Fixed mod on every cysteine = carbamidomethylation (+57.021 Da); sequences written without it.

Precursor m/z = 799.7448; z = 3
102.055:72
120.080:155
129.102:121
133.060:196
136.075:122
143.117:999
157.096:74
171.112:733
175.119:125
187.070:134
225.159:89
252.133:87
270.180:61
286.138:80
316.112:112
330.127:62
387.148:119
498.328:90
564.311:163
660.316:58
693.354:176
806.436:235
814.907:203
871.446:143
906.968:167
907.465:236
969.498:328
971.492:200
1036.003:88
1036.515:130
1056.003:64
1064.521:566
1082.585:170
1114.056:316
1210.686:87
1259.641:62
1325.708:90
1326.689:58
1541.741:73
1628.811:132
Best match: AVVGEEALSSEDKLYLEFLER (confident, 99%)
Modifications: none; Formula: C107H169N25O37; Monoisotopic mass: 2396.2111 Da; Error: +0.6 ppm; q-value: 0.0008; Taxon: Dictyostelium discoideum; Neutral mass: 2396.213 Da
Fragment matches: imm. E = 102.055; imm. F = 120.080; int VG-CO = 129.102; imm. Y = 136.075; a2 = 143.117; int VG = 157.096; b2 = 171.112; y1 = 175.119; int GE = 187.070; b3 = 270.180; int VGE = 286.138; int GEE = 316.112; int EEA = 330.127; int GEEA = 387.148; y4 = 564.311; y5 = 693.354; y6 = 806.436; y13 2+ = 814.907; y14 2+ = 871.446; y15 2+ = 906.968; y15 2+ isotope = 907.465; y7 = 969.498; y16 2+ = 971.492; y17 2+ = 1036.003; y18-NH3 2+ = 1056.003; y18 2+ = 1064.521; y8 = 1082.585; y19 2+ = 1114.056; y9 = 1210.686; y10 = 1325.708; y13 = 1628.811

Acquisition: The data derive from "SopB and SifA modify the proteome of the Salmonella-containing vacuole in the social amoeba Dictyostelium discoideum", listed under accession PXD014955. Species in the dataset: Dictyostelium discoideum and Salmonella enterica subsp. enterica serovar Typhimurium str. 14028S. The sample: fraction: gel slice 5. Proteins were subjected to digestion with trypsin. Mass spectrometer Q Exactive, fragmentation HCD.